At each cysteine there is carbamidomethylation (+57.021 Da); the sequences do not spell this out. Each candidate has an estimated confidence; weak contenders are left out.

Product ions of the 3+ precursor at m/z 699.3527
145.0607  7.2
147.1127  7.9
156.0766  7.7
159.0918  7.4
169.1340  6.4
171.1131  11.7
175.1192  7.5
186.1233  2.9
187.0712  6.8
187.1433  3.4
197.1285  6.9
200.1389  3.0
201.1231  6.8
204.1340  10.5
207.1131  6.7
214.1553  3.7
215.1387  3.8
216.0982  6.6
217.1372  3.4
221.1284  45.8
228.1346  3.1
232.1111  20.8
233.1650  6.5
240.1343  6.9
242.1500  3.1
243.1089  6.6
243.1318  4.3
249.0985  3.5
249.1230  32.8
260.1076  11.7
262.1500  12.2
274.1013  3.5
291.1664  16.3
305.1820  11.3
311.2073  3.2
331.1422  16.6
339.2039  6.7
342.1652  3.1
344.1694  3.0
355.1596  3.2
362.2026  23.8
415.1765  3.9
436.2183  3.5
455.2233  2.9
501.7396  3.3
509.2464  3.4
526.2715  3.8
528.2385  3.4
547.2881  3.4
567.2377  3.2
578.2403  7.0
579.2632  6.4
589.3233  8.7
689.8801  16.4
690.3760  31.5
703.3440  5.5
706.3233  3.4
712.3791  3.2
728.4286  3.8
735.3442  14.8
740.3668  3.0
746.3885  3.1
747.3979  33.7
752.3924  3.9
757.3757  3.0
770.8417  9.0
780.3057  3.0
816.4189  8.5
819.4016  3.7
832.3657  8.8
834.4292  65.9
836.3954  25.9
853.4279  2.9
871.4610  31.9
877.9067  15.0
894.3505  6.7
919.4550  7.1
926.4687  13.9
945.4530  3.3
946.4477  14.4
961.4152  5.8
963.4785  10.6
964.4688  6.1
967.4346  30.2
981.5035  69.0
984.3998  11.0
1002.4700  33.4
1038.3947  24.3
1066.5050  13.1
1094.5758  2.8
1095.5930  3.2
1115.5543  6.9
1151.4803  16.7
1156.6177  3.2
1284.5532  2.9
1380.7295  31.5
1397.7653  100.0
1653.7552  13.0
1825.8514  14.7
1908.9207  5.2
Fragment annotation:
y1: 147.1127
y2: 204.1340
y3: 291.1664
y4: 362.2026
y6: 589.3233
y7: 690.3760
y8: 747.3979
y9: 834.4292
y10: 981.5035
y11: 1094.5758
y18++: 963.4785
b2: 171.1131
b5: 528.2385
b7: 757.3757
b8++: 436.2183
b9: 1002.4700
b9++: 501.7396
b10: 1115.5543
y2-H2O: 186.1233
y9-H2O: 816.4189
y10-NH3: 964.4688
y18-NH3: 1908.9207
b7-NH3: 740.3668
b8-H2O: 853.4279
int. ASG: 216.0982
Sequence: AVNQDKTNMLFSGTNIASGK, probability 99%
Mass error: -0.3 ppm; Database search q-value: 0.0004; Source protein: Calcium-transporting ATPase (NEMVEDRAFT_v1g160437, A7RM93); Measured neutral mass: 2095.036 Da

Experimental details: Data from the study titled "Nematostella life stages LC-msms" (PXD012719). The sample analysed here came from Nematostella vectensis. Enzyme: trypsin. Instrument for these spectra: Q Exactive. The peak lists were processed by MaxQuant, which moves fragments of known charge to their 1+ m/z.